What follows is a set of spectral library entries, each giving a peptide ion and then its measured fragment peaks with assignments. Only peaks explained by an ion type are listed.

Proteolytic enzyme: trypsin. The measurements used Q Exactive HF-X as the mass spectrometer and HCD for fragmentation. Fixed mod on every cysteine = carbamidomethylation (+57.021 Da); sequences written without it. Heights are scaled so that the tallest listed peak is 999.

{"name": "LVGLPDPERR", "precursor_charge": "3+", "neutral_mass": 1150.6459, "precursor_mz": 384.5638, "msms": [[112.089, 22, "immonium R-NH3"], [143.120, 119, "internal-GL-CO"], [166.115, 37, "y2++"], [171.115, 30, "internal-GL"], [175.121, 141, "y1+"], [185.094, 22, "internal-PD-CO"], [185.167, 528, "a2+"], [213.090, 89, "internal-PD"], [213.162, 109, "b2+"], [268.168, 23, "internal-GLP"], [270.186, 56, "b3+"], [270.652, 35, "y4-NH3++"], [279.165, 999, "y4++"], [331.224, 94, "y2+"], [376.693, 89, "y6-NH3++"], [439.188, 36, "internal-PDPE"], [441.749, 23, "y7++"], [470.260, 642, "y8++"], [519.795, 188, "y9++"], [540.296, 60, "y4-NH3+"], [557.323, 107, "y4+"], [752.380, 33, "y6-NH3+"], [769.404, 45, "y6+"]]}
Confidence: 0.90

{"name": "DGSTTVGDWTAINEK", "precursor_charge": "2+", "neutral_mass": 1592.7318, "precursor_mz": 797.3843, "msms": [[129.104, 47, "y1-H2O+"], [130.088, 38, "y1-NH3+"], [147.115, 83, "y1+"], [173.058, 77, "b2+"], [173.131, 44, "internal-TV-CO"], [185.095, 59, "internal-TT-H2O"], [201.126, 35, "internal-TV"], [203.105, 29, "internal-TT"], [232.096, 41, "a3+"], [242.080, 123, "b3-H2O+"], [244.096, 25, "internal-NE"], [258.147, 42, "y2-H2O+"], [260.091, 125, "b3+"], [272.127, 54, "internal-VGD"], [276.158, 53, "y2+"], [343.129, 193, "b4-H2O+"], [361.140, 29, "b4+"], [373.177, 84, "y3-NH3+"], [390.203, 379, "y3+"], [444.178, 281, "b5-H2O+"], [462.190, 62, "b5+"], [503.290, 150, "y4+"], [543.248, 133, "b6-H2O+"], [561.261, 29, "b6+"], [574.328, 165, "y5+"], [675.376, 159, "y6+"], [861.458, 190, "y7+"], [976.486, 136, "y8+"], [1015.501, 29, "y9-H2O+"], [1016.490, 33, "y9-NH3+"], [1033.508, 999, "y9+"], [1132.578, 316, "y10+"], [1233.628, 163, "y11+"], [1334.676, 38, "y12+"]]}
Confidence: 0.99

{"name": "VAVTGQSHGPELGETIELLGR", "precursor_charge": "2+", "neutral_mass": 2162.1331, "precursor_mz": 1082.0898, "msms": [[171.115, 112, "b2+"], [175.122, 188, "y1+"], [232.144, 380, "y2+"], [270.184, 105, "b3+"], [287.140, 90, "internal-TGQ"], [345.229, 190, "y3+"], [371.235, 85, "b4+"], [458.315, 258, "y4+"], [556.317, 121, "b6+"], [587.358, 146, "y5+"], [625.339, 83, "b7-H2O+"], [643.351, 120, "b7+"], [752.420, 247, "a8+"], [760.917, 253, "y14++"], [762.401, 201, "b8-H2O+"], [780.411, 529, "b8+"], [801.500, 151, "y7+"], [804.434, 200, "y15++"], [837.433, 478, "b9+"], [896.974, 235, "y17++"], [930.538, 85, "y8+"], [947.500, 462, "y18++"], [987.558, 352, "y9+"], [997.037, 252, "y19++"], [997.536, 395, "y19++ M+1"], [1032.556, 67, "y20++"], [1033.063, 107, "y20++ M+1"], [1063.530, 140, "b11+"], [1073.087, 467, "p-H2O++"], [1073.583, 805, "p-NH3++"], [1100.645, 178, "y10+"], [1176.614, 142, "b12+"], [1326.744, 506, "y12+"], [1362.685, 82, "b14+"], [1383.765, 999, "y13+"], [1520.818, 261, "y14+"], [1521.824, 269, "y14+ M+1"], [1607.855, 255, "y15+"]]}
Confidence: 0.99

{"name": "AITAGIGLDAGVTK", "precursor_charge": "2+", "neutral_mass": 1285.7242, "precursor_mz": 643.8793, "msms": [[129.104, 158, "y1-H2O+"], [147.115, 118, "y1+"], [157.136, 751, "a2+"], [185.131, 516, "b2+"], [230.116, 208, "internal-TAG"], [248.163, 137, "y2+"], [268.168, 309, "b3-H2O+"], [286.179, 358, "b3+"], [339.207, 215, "b4-H2O+"], [357.217, 132, "b4+"], [396.230, 154, "b5-H2O+"], [414.246, 228, "b5+"], [475.295, 245, "y5+"], [590.322, 170, "y6+"], [703.402, 139, "y7+"], [760.430, 999, "y8+"], [873.509, 166, "y9+"], [930.542, 621, "y10+"], [1001.580, 261, "y11+"], [1102.631, 305, "y12+"]]}
Confidence: 0.99